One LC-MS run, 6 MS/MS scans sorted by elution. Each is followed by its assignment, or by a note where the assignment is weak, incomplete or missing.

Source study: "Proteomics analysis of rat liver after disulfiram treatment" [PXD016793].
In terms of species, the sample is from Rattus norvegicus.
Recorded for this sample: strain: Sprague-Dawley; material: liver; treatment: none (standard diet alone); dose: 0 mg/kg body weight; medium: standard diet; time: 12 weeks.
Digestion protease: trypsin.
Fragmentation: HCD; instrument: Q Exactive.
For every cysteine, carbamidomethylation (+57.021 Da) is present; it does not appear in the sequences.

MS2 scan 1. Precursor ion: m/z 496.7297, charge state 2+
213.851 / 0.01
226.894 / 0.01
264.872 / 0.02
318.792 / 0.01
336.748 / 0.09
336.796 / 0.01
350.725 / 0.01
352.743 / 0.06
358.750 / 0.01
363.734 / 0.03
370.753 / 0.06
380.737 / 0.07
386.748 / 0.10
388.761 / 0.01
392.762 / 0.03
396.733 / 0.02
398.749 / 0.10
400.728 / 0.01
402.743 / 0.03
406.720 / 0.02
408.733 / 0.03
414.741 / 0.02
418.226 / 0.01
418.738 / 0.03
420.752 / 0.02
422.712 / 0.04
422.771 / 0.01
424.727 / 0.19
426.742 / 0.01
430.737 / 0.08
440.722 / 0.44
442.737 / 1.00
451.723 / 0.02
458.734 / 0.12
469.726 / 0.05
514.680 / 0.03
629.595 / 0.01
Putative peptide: TSEEQAEAK
Probability: 60%
Next best: another sequence or form (confidence 40%)
Ion assignments: 418.226 -> y4

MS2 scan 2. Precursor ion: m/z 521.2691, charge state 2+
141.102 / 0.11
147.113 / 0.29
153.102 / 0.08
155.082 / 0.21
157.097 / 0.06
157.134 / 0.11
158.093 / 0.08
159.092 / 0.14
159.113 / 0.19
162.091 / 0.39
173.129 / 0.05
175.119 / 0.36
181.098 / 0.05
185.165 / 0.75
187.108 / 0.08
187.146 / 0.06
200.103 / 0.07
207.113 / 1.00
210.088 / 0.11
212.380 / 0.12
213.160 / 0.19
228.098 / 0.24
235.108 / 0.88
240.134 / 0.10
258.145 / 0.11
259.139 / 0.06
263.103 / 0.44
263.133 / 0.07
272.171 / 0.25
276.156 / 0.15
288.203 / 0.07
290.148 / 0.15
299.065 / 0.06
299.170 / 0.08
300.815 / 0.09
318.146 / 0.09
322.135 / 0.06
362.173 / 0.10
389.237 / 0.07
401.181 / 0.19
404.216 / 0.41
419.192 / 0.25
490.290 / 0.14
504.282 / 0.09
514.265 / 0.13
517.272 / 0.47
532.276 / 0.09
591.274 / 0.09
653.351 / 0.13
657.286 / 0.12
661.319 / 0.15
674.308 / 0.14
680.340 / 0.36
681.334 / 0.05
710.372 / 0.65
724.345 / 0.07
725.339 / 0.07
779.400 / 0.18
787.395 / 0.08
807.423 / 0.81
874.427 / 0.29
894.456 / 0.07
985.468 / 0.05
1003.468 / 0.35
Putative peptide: FSPGYTIEK
Probability: 99%
Elemental formula: C49H72N10O15; Protein: UDP-glucuronosyltransferase (Ugt2b35, F7FMW8)
Ion assignments: 147.113 -> y1; 276.156 -> y2; 389.237 -> y3; 490.290 -> y4; 653.351 -> y5; 710.372 -> y6; 807.423 -> y7; 404.216 -> y7++; 894.456 -> y8; 235.108 -> b2; 258.145 -> y2-H2O; 207.113 -> a2; 318.146 -> int. PGY; 419.192 -> int. PGYT; 532.276 -> int. PGYTI; 661.319 -> int. PGYTIE

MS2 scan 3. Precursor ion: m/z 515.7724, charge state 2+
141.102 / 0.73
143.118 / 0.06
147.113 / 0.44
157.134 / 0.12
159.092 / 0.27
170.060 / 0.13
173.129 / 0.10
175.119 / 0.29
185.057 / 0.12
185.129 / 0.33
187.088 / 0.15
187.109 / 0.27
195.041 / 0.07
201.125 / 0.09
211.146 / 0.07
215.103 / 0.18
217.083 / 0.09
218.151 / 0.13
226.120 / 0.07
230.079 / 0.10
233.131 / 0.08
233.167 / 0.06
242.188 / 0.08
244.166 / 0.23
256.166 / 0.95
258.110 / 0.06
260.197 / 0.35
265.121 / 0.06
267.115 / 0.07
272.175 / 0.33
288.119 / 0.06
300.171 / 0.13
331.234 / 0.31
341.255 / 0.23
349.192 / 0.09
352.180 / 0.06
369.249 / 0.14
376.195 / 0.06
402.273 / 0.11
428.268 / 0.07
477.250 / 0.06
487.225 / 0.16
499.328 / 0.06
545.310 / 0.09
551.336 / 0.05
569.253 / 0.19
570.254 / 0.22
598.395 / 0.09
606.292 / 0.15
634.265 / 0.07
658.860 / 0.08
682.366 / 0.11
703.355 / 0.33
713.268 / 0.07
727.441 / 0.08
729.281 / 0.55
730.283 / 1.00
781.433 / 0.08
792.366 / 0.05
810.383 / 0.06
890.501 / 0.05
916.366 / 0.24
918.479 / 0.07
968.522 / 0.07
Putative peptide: DVLPSCAIR
Probability: 90%
Elemental formula: C43H75N13O14S
Ion assignments: 175.119 -> y1; 606.292 -> y5; 703.355 -> y6; 352.180 -> y6++; 215.103 -> b2; 187.109 -> a2

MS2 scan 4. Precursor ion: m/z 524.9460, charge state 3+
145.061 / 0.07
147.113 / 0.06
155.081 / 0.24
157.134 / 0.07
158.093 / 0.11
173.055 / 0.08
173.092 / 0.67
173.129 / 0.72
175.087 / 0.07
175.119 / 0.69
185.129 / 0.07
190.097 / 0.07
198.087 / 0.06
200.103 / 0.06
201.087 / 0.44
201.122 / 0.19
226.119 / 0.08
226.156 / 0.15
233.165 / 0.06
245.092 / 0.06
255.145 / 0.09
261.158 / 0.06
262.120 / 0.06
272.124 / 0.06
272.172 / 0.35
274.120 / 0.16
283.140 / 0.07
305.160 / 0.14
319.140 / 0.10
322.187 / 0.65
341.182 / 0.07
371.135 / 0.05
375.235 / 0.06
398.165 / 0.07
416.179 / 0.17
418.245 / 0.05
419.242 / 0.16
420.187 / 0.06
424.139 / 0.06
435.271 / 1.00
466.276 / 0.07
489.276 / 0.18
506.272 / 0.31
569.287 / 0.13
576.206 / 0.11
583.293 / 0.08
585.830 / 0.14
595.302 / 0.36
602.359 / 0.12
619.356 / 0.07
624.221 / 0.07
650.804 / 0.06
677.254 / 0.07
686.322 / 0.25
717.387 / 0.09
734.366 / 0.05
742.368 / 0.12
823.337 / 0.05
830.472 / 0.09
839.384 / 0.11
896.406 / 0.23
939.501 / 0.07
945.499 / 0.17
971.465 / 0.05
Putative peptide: SLSDPKDIDINSIR
Probability: 99%
Elemental formula: C66H113N19O25; Protein: Cytochrome P450 2C12, female-specific (Cyp2c12, P11510)
Ion assignments: 175.119 -> y1; 375.235 -> y3; 489.276 -> y4; 602.359 -> y5; 717.387 -> y6; 830.472 -> y7; 945.499 -> y8; 585.830 -> y10++; 201.122 -> b2; 971.465 -> b9; 158.093 -> y1-NH3; 173.129 -> a2; 341.182 -> int. DPK

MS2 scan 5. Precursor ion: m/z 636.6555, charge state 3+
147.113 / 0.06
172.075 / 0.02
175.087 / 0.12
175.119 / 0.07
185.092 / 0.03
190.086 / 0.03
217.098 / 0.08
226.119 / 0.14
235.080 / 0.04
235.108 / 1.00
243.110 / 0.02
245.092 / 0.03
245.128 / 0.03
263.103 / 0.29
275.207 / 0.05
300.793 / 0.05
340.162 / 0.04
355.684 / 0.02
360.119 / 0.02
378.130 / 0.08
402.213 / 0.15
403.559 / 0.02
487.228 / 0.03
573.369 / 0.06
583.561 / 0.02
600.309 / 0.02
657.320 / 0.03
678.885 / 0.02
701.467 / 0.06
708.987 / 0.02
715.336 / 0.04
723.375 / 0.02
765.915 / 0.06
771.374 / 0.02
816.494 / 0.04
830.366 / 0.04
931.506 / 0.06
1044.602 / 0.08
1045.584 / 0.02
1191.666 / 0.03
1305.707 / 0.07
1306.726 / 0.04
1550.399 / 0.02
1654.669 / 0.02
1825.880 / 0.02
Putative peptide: DFDPQNFLDDKGQLKK
Probability: 99%
Elemental formula: C85H130N22O28
Ion assignments: 147.113 -> y1; 275.207 -> y2; 573.369 -> y5; 701.467 -> y6; 816.494 -> y7; 931.506 -> y8; 1044.602 -> y9; 1191.666 -> y10; 1305.707 -> y11; 765.915 -> y13++; 263.103 -> b2; 378.130 -> b3; 245.092 -> b2-H2O; 360.119 -> b3-H2O; 235.108 -> a2; 226.119 -> int. PQ; 243.110 -> int. QN; 340.162 -> int. PQN; 487.228 -> int. PQNF; 600.309 -> int. PQNFL; 715.336 -> int. PQNFLD

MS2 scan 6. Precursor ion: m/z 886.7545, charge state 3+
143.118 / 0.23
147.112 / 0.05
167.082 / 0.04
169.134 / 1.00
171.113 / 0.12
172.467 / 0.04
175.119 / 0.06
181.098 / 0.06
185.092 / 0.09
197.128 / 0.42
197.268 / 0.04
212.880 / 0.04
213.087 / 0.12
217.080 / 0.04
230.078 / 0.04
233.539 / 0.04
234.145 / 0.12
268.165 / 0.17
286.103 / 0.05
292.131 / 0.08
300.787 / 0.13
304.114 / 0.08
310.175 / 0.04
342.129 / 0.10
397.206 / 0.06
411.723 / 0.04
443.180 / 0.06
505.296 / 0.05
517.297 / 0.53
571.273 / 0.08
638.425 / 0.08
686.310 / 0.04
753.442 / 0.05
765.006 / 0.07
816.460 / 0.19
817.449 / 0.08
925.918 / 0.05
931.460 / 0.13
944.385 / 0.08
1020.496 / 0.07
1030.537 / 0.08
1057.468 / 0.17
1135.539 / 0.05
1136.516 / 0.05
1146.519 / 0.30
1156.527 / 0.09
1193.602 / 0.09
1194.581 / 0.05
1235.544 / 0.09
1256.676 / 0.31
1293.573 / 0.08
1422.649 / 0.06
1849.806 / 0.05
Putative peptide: AVPVPDETGLEQEHVLEEDSSSYK
Probability: 99%
Elemental formula: C114H176N28O45; Protein: Caspase-8 (Casp8, Q9JHX4)
Ion assignments: 147.112 -> y1; 310.175 -> y2; 397.206 -> y3; 571.273 -> y5; 686.310 -> y6; 944.385 -> y8; 1057.468 -> y9; 1156.527 -> y10; 1293.573 -> y11; 1422.649 -> y12; 1146.519 -> y20++; 171.113 -> b2; 268.165 -> b3; 1235.544 -> y22-H2O++; 143.118 -> a2; 342.129 -> int. PDE; 443.180 -> int. PDET